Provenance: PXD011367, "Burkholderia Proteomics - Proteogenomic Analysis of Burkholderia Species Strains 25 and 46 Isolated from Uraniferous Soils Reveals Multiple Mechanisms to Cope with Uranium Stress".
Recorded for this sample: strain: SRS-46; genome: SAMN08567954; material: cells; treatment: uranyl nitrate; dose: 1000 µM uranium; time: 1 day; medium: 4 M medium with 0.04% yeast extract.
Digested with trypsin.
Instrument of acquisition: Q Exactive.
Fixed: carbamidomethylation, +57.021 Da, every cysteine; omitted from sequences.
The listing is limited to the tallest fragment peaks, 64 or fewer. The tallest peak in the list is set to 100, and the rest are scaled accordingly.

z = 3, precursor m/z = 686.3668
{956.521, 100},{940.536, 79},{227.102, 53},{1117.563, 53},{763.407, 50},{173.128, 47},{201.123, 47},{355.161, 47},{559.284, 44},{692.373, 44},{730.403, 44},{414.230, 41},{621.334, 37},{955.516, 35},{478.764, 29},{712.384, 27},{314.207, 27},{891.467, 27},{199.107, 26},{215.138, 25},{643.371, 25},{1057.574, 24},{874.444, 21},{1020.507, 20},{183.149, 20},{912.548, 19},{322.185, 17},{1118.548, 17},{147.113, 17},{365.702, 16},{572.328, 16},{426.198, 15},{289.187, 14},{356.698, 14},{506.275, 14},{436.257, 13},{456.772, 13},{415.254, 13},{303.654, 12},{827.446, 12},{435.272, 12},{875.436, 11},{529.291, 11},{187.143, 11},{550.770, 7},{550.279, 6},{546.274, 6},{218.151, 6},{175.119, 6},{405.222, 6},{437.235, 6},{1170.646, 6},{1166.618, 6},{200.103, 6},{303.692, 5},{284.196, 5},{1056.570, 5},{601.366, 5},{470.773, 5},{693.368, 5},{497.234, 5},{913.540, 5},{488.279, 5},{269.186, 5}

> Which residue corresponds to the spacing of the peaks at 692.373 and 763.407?
The step is 71.034; alanine (A) has residue mass 71.037 and matches it.

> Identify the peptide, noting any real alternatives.
1. IAHIHASPIPEQAAGQFAAK (firm, 99%)

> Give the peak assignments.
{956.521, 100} unassigned,{940.536, 79} b9,{227.102, 53} internal-PE,{1117.563, 53} y11,{763.407, 50} y8,{173.128, 47} unassigned,{201.123, 47} y2-NH3,{355.161, 47} internal-PEQ,{559.284, 44} y11++,{692.373, 44} y7,{730.403, 44} b7,{414.230, 41} b8++,{621.334, 37} y6,{955.516, 35} unassigned,{478.764, 29} unassigned,{712.384, 27} b7-H2O,{314.207, 27} unassigned,{891.467, 27} y9,{199.107, 26} internal-PE-CO,{215.138, 25} unassigned,{643.371, 25} b6,{1057.574, 24} unassigned,{874.444, 21} y9-NH3,{1020.507, 20} y10,{183.149, 20} unassigned,{912.548, 19} unassigned,{322.185, 17} b3,{1118.548, 17} unassigned,{147.113, 17} y1,{365.702, 16} b7++,{572.328, 16} b5,{426.198, 15} internal-PEQA,{289.187, 14} y3,{356.698, 14} b7-H2O++,{506.275, 14} unassigned,{436.257, 13} y4,{456.772, 13} unassigned,{415.254, 13} unassigned,{303.654, 12} unassigned,{827.446, 12} b8,{435.272, 12} b4,{875.436, 11} unassigned,{529.291, 11} unassigned,{187.143, 11} unassigned,{550.770, 7} y11-NH3++,{550.279, 6} y11-H2O++,{546.274, 6} unassigned,{218.151, 6} y2,{175.119, 6} unassigned,{405.222, 6} b8-H2O++,{437.235, 6} unassigned,{1170.646, 6} unassigned,{1166.618, 6} b11,{200.103, 6} internal-QA,{303.692, 5} unassigned,{284.196, 5} unassigned,{1056.570, 5} unassigned,{601.366, 5} unassigned,{470.773, 5} b9++,{693.368, 5} unassigned,{497.234, 5} internal-PEQAA,{913.540, 5} unassigned,{488.279, 5} unassigned,{269.186, 5} unassigned
Another precursor seems to contribute: SLLTPEQIAAAQK (2+), giving b3 314.207, b4 415.254, y5 488.279, y6 601.366, y9 955.516, y10 1056.570